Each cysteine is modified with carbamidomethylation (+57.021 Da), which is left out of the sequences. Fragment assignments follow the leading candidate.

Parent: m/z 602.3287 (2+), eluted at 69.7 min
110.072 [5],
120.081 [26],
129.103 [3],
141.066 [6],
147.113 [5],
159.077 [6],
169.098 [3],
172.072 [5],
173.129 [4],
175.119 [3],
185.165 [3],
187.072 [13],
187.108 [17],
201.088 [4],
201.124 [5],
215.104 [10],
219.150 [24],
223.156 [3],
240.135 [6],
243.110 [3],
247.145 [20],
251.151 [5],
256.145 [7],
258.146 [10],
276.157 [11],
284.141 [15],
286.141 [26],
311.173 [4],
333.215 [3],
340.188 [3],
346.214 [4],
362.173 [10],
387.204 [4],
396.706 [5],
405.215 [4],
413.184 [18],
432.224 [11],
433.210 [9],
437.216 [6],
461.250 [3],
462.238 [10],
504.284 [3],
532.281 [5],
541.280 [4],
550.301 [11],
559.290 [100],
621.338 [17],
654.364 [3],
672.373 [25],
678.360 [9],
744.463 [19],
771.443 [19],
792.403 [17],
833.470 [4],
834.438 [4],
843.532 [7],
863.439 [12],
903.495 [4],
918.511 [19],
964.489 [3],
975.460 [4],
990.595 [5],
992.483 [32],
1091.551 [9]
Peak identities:
y4: 559.290
F immonium: 120.081
b3: 286.141
y5: 672.373
int(VF-CO): 219.150
int(VF): 247.145
y6: 771.443
y7: 918.511
int(PWE): 413.184
int(DV-CO): 187.108
int(PW): 284.141
b2: 187.072
y2: 276.157
y3: 462.238
int(DV): 215.104
a3: 258.146
int(DVF): 362.173
b4: 433.210
int(PW-CO): 256.145
a2: 159.077
y1: 147.113
b5: 532.281
int(VFV): 346.214
y4-H2O: 541.280
a4: 405.215
y5-H2O: 654.364
y1-H2O: 129.103
a5: 504.284
Leading candidate: ADVFVIPWEK
Probability correct: 99%
Mods: none; Chemical formula: C59H86N12O15; Calculated monoisotopic mass: 1202.6336 Da; Share of listed intensity explained: 63%; Bonds covered: 8 of 9; Species: Zalophus californianus; Precursor neutral mass: 1202.643 Da; Order not shown by the fragments: A1-D2

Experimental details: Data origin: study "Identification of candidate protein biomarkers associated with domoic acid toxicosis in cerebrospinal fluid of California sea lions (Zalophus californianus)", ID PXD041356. The sample comes from Zalophus californianus. Sample conditions: material: cerebrospinal fluid; setting: stranded animals in rehabilitation, collected post-mortem. The digest was prepared with trypsin. Instrument = Orbitrap Fusion Lumos.